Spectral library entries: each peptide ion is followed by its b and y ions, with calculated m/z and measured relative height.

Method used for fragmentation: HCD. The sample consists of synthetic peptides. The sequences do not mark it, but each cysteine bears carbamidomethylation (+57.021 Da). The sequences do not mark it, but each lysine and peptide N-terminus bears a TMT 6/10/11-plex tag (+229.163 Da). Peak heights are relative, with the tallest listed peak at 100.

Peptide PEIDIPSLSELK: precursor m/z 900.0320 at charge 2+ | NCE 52
327.223 5 b1
376.276 33 y1
456.266 100 b2
489.360 14 y2
569.350 16 b3
618.402 2 y3
684.377 89 b4
705.434 3 y4
797.461 4 b5
818.518 1 y5
1002.603 1 y7

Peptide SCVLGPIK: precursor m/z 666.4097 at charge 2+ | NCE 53
317.202 81 b1
376.276 42 y1
477.233 100 b2
489.360 5 y2
576.301 26 b3
586.413 7 y3
643.434 9 y4
689.385 8 b4
746.407 6 b5
756.518 2 y5

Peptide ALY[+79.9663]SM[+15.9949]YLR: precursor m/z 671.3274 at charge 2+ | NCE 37
175.119 100 y1
288.203 24 y2
301.207 52 b1
414.291 29 b2
451.266 18 y3
657.321 18 b3
744.353 22 b4
891.388 11 b5
928.363 1 y6
1054.452 4 b6
1167.536 4 b7

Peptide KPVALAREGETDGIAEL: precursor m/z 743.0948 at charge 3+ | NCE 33
132.102 17 y1
261.145 7 y2
294.218 24 b1^2
332.182 6 y3
342.744 1 b2^2
392.278 5 b3^2
427.797 7 b4^2
484.339 4 b5^2
519.857 3 b6^2
587.428 21 b1
597.908 5 b7^2
662.429 2 b8^2
755.461 7 b10^2
783.549 1 b3
805.985 3 b11^2
863.499 45 b12^2
892.009 100 b13^2
948.551 61 b14^2
984.070 48 b15^2
1048.591 15 b16^2
1640.849 1 y16

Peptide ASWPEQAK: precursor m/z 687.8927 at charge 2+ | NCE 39
301.207 36 b1
376.276 100 y1
388.239 66 b2
401.237 3 y5^2
447.313 22 y2
574.319 35 b3
575.371 19 y3
704.414 7 y4
800.414 10 b5
801.467 72 y5
928.473 4 b6
987.546 8 y6
999.510 4 b7
1074.578 5 y7

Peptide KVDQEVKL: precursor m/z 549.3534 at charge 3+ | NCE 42
294.218 14 b1^2
294.718 3 y3^2
343.752 6 b2^2
401.265 100 b3^2
465.295 10 b4^2
489.360 23 y2
529.816 36 b5^2
530.316 18 y7^2
579.350 11 b6^2
587.428 6 b1
588.428 14 y3
686.497 1 b2
717.471 6 y4
801.523 8 b3
845.529 13 y5
929.582 3 b4
960.556 5 y6
1058.625 7 b5
1059.625 7 y7
1157.693 3 b6

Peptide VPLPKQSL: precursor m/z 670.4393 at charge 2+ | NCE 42
132.102 1 y1
219.134 1 y2
329.239 100 b1
347.193 1 y3
401.255 4 y5^2
426.291 7 b2
497.347 2 b5^2
539.375 11 b3
561.376 2 b6^2
704.450 5 y4
801.503 64 y5
914.587 6 y6
1011.640 27 y7

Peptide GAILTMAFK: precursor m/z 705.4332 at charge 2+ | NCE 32
287.192 22 b1
358.229 70 b2
376.276 60 y1
471.313 100 b3
523.344 54 y2
584.397 76 b4
594.381 54 y3
685.445 56 b5
725.422 50 y4
816.485 40 b6
826.469 79 y5
887.522 48 b7
939.553 65 y6
1034.591 23 b8
1052.638 31 y7
1123.675 10 y8

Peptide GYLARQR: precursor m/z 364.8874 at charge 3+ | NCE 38
175.119 65 y1
230.143 3 y3^2
265.662 3 y4^2
287.192 57 b1
303.178 23 y2
322.204 9 y5^2
395.742 10 b5^2
403.735 10 y6^2
450.255 100 b2
530.316 4 y4
563.339 28 b3
634.376 9 b4
643.400 3 y5

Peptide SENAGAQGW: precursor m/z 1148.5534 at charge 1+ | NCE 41
205.097 5 y1
262.119 3 y2
317.202 47 b1
446.245 79 b2
560.288 100 b3
631.325 46 b4
688.346 74 b5
759.383 16 b6
887.442 4 b7

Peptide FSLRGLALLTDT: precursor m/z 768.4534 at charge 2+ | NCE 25
235.092 3 y2
336.140 4 y3
377.239 3 b1
449.224 2 y4
452.284 1 b6^2
487.803 3 b7^2
544.345 7 b8^2
600.887 17 b9^2
651.411 16 b10^2
708.924 100 b11^2
733.456 3 b4
746.429 7 y7
974.598 1 b7
1087.682 2 b8
1159.668 1 y11
1200.767 3 b9